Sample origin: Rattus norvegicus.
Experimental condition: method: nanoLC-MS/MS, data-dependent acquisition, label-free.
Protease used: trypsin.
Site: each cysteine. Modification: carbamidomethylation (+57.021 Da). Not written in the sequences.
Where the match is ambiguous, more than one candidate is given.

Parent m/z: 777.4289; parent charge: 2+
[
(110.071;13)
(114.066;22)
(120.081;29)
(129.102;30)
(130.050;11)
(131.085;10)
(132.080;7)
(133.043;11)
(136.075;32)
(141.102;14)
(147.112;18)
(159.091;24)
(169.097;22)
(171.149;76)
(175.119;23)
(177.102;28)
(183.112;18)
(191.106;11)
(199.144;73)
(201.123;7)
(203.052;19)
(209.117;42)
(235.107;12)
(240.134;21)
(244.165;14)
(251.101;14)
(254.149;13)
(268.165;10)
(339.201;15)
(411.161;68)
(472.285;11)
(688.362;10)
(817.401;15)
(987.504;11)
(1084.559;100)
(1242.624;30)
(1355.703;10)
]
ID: VVLSAPAVESELSPR [99%]
Calculated monoisotopic mass: 1552.8461 Da | Bond coverage: 8 of 14 | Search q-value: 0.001 | Taxon: Rattus norvegicus | Order not shown by the fragments: S4-A5, A7-V8, S10-E11, L12-P14
Annotation: 1084.559 y10; 171.149 a2; 199.144 b2; 1242.624 y12; 175.119 y1; 169.097 internal-AP; 240.134 internal-APA; 183.112 internal-LS-H2O; 339.201 internal-APAV; 817.401 y7; 141.102 internal-AP-CO; 472.285 y4; 987.504 y9; 268.165 internal-PAV; 688.362 y6; 1355.703 y13; 201.123 internal-LS